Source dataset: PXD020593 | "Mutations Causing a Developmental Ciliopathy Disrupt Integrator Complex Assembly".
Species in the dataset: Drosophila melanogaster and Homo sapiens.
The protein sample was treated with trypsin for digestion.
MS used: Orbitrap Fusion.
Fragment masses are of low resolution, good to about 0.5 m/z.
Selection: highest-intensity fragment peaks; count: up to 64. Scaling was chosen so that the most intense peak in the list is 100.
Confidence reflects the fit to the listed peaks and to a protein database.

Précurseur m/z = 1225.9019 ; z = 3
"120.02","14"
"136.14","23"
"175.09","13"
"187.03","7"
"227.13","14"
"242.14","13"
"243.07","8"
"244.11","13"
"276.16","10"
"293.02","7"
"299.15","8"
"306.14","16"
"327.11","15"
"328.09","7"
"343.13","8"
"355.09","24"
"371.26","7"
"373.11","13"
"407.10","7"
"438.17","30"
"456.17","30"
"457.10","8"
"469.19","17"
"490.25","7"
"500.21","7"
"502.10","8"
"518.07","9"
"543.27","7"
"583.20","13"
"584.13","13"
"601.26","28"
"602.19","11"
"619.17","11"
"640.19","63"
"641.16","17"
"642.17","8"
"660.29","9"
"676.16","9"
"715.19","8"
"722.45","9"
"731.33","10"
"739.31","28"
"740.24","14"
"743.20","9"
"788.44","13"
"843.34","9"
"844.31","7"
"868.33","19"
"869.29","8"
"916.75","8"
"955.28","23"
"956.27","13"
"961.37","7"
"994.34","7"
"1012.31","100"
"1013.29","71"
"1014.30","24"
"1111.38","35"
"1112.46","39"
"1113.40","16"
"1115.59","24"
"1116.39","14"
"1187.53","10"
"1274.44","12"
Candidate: (+42.01)-ALQTYGDKPVAFQLEEGGEYYYVGSEVGNYMR
ID confidence: 99%
Runners-up: n/a
Modifications: acetylation on the N-terminus
Molecular formula: C166H239N39O54S
Error: -1.0 ppm
Explained intensity: 67%
Backbone bonds with an ion: 19 of 31
Protein: GH08712p (Snr1, Q24090)
Residues the ladder does not order: A1-L2, D7-V10, A11-Q13, L14-E16, G17-Y21
Peak labels: [(175.09, "y1"), (306.14, "y2"), (469.19, "y3"), (583.20, "y4"), (640.19, "y5"), (739.31, "y6"), (868.33, "y7"), (955.28, "y8"), (1012.31, "y9"), (1111.38, "y10"), (1274.44, "y11"), (227.13, "b2"), (355.09, "b3"), (456.17, "b4"), (619.17, "b5"), (676.16, "b6"), (1115.59, "b10"), (731.33, "b13^2"), (916.75, "b16^2"), (994.34, "y9-H2O"), (438.17, "b4-H2O"), (601.26, "b5-H2O"), (327.11, "a3"), (120.02, "immonium F"), (136.14, "immonium Y"), (457.10, "b4 M+1"), (641.16, "y5 M+1"), (740.24, "y6 M+1"), (869.29, "y7 M+1"), (956.27, "y8 M+1"), (1013.29, "y9 M+1")]